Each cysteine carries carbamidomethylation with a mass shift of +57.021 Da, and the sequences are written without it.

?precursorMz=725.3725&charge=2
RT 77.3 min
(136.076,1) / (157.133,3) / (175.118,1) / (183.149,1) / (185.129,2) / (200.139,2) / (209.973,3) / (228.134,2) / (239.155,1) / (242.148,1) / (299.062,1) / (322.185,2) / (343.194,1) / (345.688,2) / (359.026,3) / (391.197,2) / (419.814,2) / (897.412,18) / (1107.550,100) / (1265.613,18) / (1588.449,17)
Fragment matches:
175.12	y1
897.41	y7
1107.55	y9
1265.61	y11
185.13	b2
242.15	b3
343.19	b4
157.13	a2
Plausible peptides:
- ALGTPLSFDELMR: high
Chemical formula: C64H104N16O20S | Precursor mass error: -2.0 ppm | Backbone bonds with an ion: 5 of 12 | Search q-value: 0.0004 | Source protein: AAA+ ATPase domain-containing protein (CHLRE_07g352350v5, A0A2K3DLF7) | Taxon: Chlamydomonas reinhardtii

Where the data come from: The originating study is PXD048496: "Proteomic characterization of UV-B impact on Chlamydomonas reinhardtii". The sample was obtained from Chlamydomonas reinhardtii. Conditions of this sample: material: cells, membrane-enriched pellet; treatment: UV-B; time: 16 h; medium: High Salt Medium. The proteins underwent trypsin digestion. The measurements were made on Q Exactive HF.